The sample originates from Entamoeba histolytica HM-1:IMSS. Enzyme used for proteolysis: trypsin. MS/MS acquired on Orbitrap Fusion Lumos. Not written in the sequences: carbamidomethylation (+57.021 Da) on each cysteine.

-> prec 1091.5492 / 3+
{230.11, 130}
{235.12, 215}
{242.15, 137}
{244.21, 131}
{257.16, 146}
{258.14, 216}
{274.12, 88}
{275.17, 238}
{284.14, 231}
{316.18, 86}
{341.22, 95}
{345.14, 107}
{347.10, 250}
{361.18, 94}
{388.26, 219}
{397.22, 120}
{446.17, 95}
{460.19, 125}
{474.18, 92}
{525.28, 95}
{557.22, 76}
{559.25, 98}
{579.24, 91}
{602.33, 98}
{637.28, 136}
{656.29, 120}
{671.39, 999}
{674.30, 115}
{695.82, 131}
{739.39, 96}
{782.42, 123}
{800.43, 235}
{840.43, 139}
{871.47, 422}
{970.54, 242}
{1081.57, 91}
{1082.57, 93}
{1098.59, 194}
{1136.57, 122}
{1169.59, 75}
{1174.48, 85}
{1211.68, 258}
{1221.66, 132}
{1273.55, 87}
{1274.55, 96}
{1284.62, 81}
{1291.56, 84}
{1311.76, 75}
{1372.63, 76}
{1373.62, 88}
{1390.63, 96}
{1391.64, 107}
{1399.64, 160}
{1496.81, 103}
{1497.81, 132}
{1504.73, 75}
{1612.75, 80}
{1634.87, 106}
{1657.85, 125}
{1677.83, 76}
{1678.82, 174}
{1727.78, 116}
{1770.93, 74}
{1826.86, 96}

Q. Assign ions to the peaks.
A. y5 at 671.39 | y7 at 871.47 | y10 at 1211.68 | internal CGE at 347.10 | y8 at 970.54 | y2 at 275.17 | y6 at 800.43 | internal PW at 284.14 | y3 at 388.26 | y2-NH3 at 258.14 | y9 at 1098.59 | y2-H2O at 257.16 | internal LQ at 242.15 | y13 isotope at 1497.81 | b2 at 230.11 | internal LCGE at 460.19 | y6-H2O at 782.42 | b6-H2O at 656.29 | internal PWI at 397.22 | b6 at 674.30 | b14 isotope at 1391.64 | b3 at 345.14 | y13 at 1496.81 | b13-H2O isotope at 1274.55 | b14 at 1390.63 | internal CGEV at 446.17 | internal PWIQ at 525.28 | internal VLQ at 341.22 | y9-NH3 isotope at 1082.57 | b4 at 474.18 | y9-NH3 at 1081.57 | internal LC at 274.12 | b13-H2O at 1273.55 | b12-H2O at 1174.48 | b13 at 1291.56 | b14-H2O at 1372.63 | b5-H2O at 557.22

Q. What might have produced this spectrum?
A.
1) TQDETVGDGTTSVVILCGEVLQVAEPWIQK (very high)

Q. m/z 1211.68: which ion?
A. The ion y10 accounts for m/z 1211.68: the last 10 residues (LQVAEPWIQK), charge 1+.

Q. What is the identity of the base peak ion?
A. Assignment for m/z 671.39: y5, i.e. the last 5 residues (PWIQK), charge 1+.

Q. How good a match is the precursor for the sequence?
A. Theoretical m/z = 1091.5500, thus error = -0.7 ppm.

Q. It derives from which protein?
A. T-complex protein 1 subunit gamma (EHI_158250, C4M2E4), residues 84 to 113.